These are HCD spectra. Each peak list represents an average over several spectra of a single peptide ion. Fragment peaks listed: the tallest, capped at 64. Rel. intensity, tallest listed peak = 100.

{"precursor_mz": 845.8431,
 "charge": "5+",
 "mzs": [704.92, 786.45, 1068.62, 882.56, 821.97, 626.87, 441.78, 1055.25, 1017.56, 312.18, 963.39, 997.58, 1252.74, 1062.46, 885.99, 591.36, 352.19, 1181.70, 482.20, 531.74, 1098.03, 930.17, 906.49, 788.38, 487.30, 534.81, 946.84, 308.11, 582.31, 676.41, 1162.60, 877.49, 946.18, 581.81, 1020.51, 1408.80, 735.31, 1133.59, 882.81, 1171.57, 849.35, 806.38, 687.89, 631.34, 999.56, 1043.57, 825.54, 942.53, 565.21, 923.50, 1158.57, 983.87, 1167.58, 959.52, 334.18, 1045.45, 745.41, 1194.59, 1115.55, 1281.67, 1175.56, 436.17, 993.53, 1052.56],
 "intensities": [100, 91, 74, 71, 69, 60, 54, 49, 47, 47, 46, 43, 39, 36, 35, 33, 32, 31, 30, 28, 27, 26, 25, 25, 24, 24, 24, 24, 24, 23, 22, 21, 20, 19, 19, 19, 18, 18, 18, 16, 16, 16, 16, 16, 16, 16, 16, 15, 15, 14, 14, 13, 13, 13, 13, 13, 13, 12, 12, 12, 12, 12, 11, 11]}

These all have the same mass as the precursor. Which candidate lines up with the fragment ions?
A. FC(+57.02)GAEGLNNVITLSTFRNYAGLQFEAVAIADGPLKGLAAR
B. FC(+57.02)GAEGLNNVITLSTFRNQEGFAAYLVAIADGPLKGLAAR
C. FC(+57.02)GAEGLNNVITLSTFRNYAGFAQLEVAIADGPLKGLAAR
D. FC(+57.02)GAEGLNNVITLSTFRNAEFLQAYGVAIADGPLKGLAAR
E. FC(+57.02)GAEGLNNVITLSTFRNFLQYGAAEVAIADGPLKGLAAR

FC(+57.02)GAEGLNNVITLSTFRNAEFLQAYGVAIADGPLKGLAAR (D).

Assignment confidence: almost certain, 99%
Annotated peaks: {"b2": 308.11, "b4": 436.17, "y9(2+)": 441.78, "y5": 487.30, "y11(2+)": 534.81, "b5": 565.21, "y12(2+)": 591.36, "y13(2+)": 626.87, "y14(2+)": 676.41, "y15(2+)": 704.92, "b7": 735.31, "y16(2+)": 786.45, "y17(2+)": 821.97, "y8": 825.54, "b8": 849.35, "y18-NH3(2+)": 877.49, "y9": 882.56, "y18(2+)": 885.99, "y19(2+)": 942.53, "y27(3+)": 946.18, "b9": 963.39, "y28(3+)": 983.87, "y10": 997.58, "y29(3+)": 1017.56, "b10-NH3": 1045.45, "y30(3+)": 1055.25, "b10": 1062.46, "y11": 1068.62, "b20(2+)": 1098.03, "b21(2+)": 1171.57, "b11": 1175.56, "y12": 1181.70, "y13": 1252.74}